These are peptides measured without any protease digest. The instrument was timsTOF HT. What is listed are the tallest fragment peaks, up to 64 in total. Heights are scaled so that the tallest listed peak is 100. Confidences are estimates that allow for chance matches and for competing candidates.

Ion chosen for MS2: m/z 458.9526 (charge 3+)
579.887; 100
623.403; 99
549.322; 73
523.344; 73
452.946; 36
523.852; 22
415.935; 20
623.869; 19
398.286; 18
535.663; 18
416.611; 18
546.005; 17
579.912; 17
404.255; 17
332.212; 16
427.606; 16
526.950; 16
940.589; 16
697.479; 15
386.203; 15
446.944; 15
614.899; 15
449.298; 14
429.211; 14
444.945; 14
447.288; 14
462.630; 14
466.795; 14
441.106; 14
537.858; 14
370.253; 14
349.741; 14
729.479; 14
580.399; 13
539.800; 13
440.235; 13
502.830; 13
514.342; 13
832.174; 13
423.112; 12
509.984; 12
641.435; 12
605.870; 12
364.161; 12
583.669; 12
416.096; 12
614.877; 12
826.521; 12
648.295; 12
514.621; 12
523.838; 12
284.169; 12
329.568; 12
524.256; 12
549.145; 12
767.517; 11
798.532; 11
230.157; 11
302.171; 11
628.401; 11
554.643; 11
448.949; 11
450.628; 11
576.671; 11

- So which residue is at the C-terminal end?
  That is lysine (K).

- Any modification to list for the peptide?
  Yes, record acetylation on the N-terminus.

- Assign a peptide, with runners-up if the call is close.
  (ac)-SSIIRKVISTTK
Confidence in the match: 99%

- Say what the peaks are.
  y9 2+ = 523.344, y10 2+ = 579.887, y11 2+ = 623.403, y11 3+ = 415.935, b7 = 826.521, b11 2+ = 614.877, y9-H2O 2+ = 514.342, b11-H2O 2+ = 605.870, a3 = 302.171, parent-H2O 3+ = 452.946